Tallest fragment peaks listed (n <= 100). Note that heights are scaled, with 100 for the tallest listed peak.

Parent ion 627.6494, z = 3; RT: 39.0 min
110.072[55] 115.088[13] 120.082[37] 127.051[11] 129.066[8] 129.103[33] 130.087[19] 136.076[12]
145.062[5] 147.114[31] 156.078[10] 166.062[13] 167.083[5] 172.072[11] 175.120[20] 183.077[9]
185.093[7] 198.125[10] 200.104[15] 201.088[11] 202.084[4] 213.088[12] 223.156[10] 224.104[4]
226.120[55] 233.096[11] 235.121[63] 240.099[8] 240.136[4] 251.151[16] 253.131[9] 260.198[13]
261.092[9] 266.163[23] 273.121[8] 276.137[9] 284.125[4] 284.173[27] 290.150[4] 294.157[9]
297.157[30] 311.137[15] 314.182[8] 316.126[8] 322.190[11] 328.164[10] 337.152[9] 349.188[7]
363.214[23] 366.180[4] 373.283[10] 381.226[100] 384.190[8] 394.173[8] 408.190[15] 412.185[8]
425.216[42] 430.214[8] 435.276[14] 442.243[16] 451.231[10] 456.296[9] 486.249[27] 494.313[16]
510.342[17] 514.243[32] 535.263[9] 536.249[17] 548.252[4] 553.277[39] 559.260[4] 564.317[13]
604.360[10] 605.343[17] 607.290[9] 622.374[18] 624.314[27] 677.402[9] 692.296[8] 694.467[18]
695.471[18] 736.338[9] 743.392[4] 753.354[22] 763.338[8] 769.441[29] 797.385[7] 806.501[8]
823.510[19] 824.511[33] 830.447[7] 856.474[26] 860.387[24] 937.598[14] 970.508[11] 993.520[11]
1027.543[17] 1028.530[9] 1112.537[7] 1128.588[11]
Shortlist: {"PQAQQAETGNSFQLPHK": "near certain"}
Molecular formula: C81H125N25O27; Theoretical neutral mass: 1879.9177 Da; Intensity explained: 57%; Protein: Insulin-like peptide INSL5 (INSL5, Q9Y5Q6); Order not shown by the fragments: P1-Q2
Assigned peaks: 147.114 -> y1 | 284.173 -> y2 | 381.226 -> y3 | 494.313 -> y4 | 622.374 -> y5 | 769.441 -> y6 | 856.474 -> y7 | 970.508 -> y8 | 1027.543 -> y9 | 1128.588 -> y10 | 226.120 -> b2 | 297.157 -> b3 | 425.216 -> b4 | 553.277 -> b5 | 624.314 -> b6 | 753.354 -> b7 | 129.103 -> y1-H2O | 130.087 -> y1-NH3 | 266.163 -> y2-H2O | 363.214 -> y3-H2O | 605.343 -> y5-NH3 | 408.190 -> b4-NH3 | 535.263 -> b5-H2O | 536.249 -> b5-NH3 | 607.290 -> b6-NH3 | 736.338 -> b7-NH3 | 198.125 -> a2 | 172.072 -> int(GN) | 183.077 -> int(AE-H2O) | 200.104 -> int(QA) | 201.088 -> int(AE) | 202.084 -> int(NS) | 235.121 -> int(PH) | 273.121 -> int(TGN) | 276.137 -> int(FQ) | 328.164 -> int(QAQ) | 110.072 -> Imm-H | 120.082 -> Imm-F

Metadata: The sample derives from Homo sapiens. The peptide ions were fragmented by HCD.